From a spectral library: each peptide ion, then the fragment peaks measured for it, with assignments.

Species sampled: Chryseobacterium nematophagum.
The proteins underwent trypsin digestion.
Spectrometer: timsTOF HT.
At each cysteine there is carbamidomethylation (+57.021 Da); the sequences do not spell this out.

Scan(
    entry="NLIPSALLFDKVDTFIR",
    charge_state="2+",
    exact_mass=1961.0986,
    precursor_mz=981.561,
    ms2={
    341.219: (81, "b3"),
    369.212: (20, "internal-IPSA"),
    536.322: (33, "y4"),
    651.349: (16, "y5"),
    709.421: (11, "b7"),
    709.431: 15,
    802.959: 11,
    822.514: (12, "b8"),
    867.998: (38, "y15^2+"),
    869.489: 11,
    878.506: (31, "y7"),
    878.515: 15,
    993.537: (36, "y8"),
    1140.607: (50, "y9"),
    1253.672: (24, "y10"),
    1366.780: (17, "y11"),
    1367.779: (21, "y11 isotope"),
    1437.821: (12, "y12"),
    1621.898: (651, "y14"),
    1735.987: 68,
    1858.056: 21,
    1945.095: 53,
    1962.112: (1000, "prec")
}
)
Estimated probability: 0.99

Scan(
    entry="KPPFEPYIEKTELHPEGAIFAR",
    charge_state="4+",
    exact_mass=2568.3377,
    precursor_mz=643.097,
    ms2={
    342.178: 29,
    374.171: (86, "internal-PFE"),
    393.224: (24, "y3"),
    471.224: (153, "internal-PPFE"),
    506.309: (33, "y4"),
    556.293: 24,
    599.323: (80, "b5"),
    609.345: 35,
    634.292: (29, "internal-PFEPY"),
    634.371: (262, "y6"),
    635.363: 42,
    696.374: (40, "b6"),
    703.334: 34,
    703.349: 37,
    709.372: 33,
    709.387: 36,
    720.369: 25,
    731.340: (74, "internal-PPFEPY"),
    738.379: 48,
    744.389: 27,
    763.388: 29,
    763.411: (195, "y7"),
    776.405: 108,
    791.401: 60,
    823.444: 29,
    832.441: 31,
    841.444: 28,
    843.424: (80, "y8-17"),
    851.463: 35,
    859.434: (65, "b7"),
    860.427: 68,
    860.465: (1000, "y8"),
    972.460: 43,
    972.517: (28, "b8"),
    979.512: (29, "y9-18"),
    986.546: 33,
    997.524: (185, "y9"),
    1083.602: 34,
    1110.605: (29, "y10"),
    1111.577: 66,
    1111.603: 46,
    1165.602: 29,
    1239.648: (80, "y11"),
    1340.703: (204, "y12"),
    1455.733: 29,
    1468.796: (225, "y13"),
    1484.742: 25,
    1554.788: 26,
    1579.830: (98, "y14-18"),
    1582.811: 48,
    1597.843: (137, "y14"),
    1691.877: (25, "b14-18"),
    1710.919: (113, "y15"),
    1873.973: (38, "y16"),
    1971.038: (150, "y17"),
    1971.046: 353,
    2082.071: (121, "y18-18"),
    2100.077: (53, "y18"),
    2326.191: (42, "y20-18"),
    2328.198: 32,
    2344.213: (199, "y20"),
    2422.247: 49,
    2441.263: (499, "y21"),
    2571.370: 34
}
)
Estimated probability: 0.99

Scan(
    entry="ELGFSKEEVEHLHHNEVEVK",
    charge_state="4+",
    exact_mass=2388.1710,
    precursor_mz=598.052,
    ms2={
    463.216: 46,
    516.250: (53, "b5-18"),
    549.268: 49,
    603.337: (54, "y5"),
    609.258: 54,
    620.818: 58,
    633.307: 108,
    648.325: (91, "y16^3+"),
    648.338: 58,
    663.325: 64,
    663.340: 50,
    685.843: (85, "y11^2+"),
    686.351: (86, "y11^2+ isotope"),
    709.346: 101,
    717.378: (140, "y6"),
    737.349: 51,
    745.373: 63,
    772.381: 81,
    790.892: (57, "y13-18^2+"),
    849.394: 65,
    854.442: (214, "y7"),
    864.413: (76, "y14^2+"),
    887.420: 49,
    902.423: (103, "b8-18"),
    971.985: (50, "y16^2+"),
    991.499: (116, "y8"),
    996.471: 85,
    1001.500: (47, "b9-18"),
    1104.583: (61, "y9"),
    1129.584: 65,
    1224.622: (50, "y10-17"),
    1241.640: (138, "y10"),
    1252.591: 47,
    1404.670: 50,
    1453.730: 49,
    1469.754: (130, "y12"),
    1482.663: 75,
    1517.741: (54, "b13-18"),
    1598.797: (78, "y13"),
    1673.771: 59,
    1699.784: 58,
    1727.833: (213, "y14"),
    1768.849: (46, "b15-18"),
    1785.856: 113,
    1792.854: 125,
    1793.645: 66,
    1855.932: (234, "y15"),
    1897.899: (152, "b16-18"),
    1899.913: 71,
    1900.880: 75,
    1901.878: 121,
    1969.961: 50,
    1996.954: (85, "b17-18"),
    1996.969: 59,
    1999.933: 56,
    2091.040: 110,
    2126.008: (96, "b18-18"),
    2128.016: 97,
    2129.056: (63, "y18-18"),
    2147.055: (1000, "y18"),
    2147.065: 99,
    2260.151: (250, "y19"),
    2353.178: 146,
    2371.176: 583
}
)
Estimated probability: 0.99

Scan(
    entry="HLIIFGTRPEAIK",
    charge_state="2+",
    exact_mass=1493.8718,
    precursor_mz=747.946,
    ms2={
    251.150: (38, "b2"),
    346.224: (45, "b3-18"),
    364.235: (69, "b3"),
    449.323: (13, "a4"),
    477.318: (52, "b4"),
    557.329: (13, "y5"),
    566.335: (11, "y10^2+"),
    623.385: 29,
    679.410: (40, "y12^2+"),
    718.917: 12,
    719.427: 16,
    738.930: (23, "prec-18^2+"),
    871.505: (43, "y8"),
    872.488: 19,
    1003.569: 11,
    1018.570: (113, "y9"),
    1115.636: 12,
    1131.655: (98, "y10"),
    1132.631: 11,
    1235.692: (37, "b11"),
    1244.739: (156, "y11"),
    1348.780: (35, "b12"),
    1357.818: (91, "y12"),
    1366.798: 32,
    1424.845: 70,
    1476.881: 71,
    1494.802: 14,
    1494.882: (1000, "prec")
}
)
Estimated probability: 0.99

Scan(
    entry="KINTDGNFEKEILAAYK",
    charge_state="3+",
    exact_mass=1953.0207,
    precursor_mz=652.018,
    ms2={
    310.178: (15, "y2"),
    381.213: (10, "y3"),
    452.252: (26, "y4"),
    565.339: (24, "y5"),
    572.309: (14, "b5"),
    629.304: 16,
    638.311: 14,
    646.010: (27, "prec-18^3+"),
    646.676: 72,
    678.420: (29, "y6"),
    691.870: (24, "y12^2+"),
    743.371: (50, "b7"),
    743.387: (13, "b13-17^2+"),
    766.396: 12,
    800.417: 12,
    807.465: (62, "y7"),
    890.440: (26, "b8"),
    918.461: 10,
    935.559: (49, "y8"),
    1019.479: (34, "b9"),
    1064.608: (15, "y9"),
    1211.663: (18, "y10"),
    1257.611: 20,
    1259.584: (11, "b11-17"),
    1276.616: (33, "b11"),
    1277.648: 11,
    1305.667: 12,
    1383.749: 17,
    1389.705: (27, "b12"),
    1450.676: 16,
    1497.776: (12, "y13"),
    1498.759: 10,
    1502.796: (15, "b13"),
    1573.819: (19, "b14"),
    1598.808: (41, "y14"),
    1598.826: 20,
    1615.856: 19,
    1644.855: 34,
    1644.863: (26, "b15"),
    1695.820: (22, "y15-17"),
    1712.852: (146, "y15"),
    1714.857: 48,
    1720.820: 10,
    1726.911: 16,
    1807.927: (31, "b16"),
    1825.944: (51, "y16"),
    1827.931: 17,
    1839.965: 16,
    1918.978: 22,
    1939.041: 12,
    1953.921: 11,
    1954.037: (1000, "prec")
}
)
Estimated probability: 0.99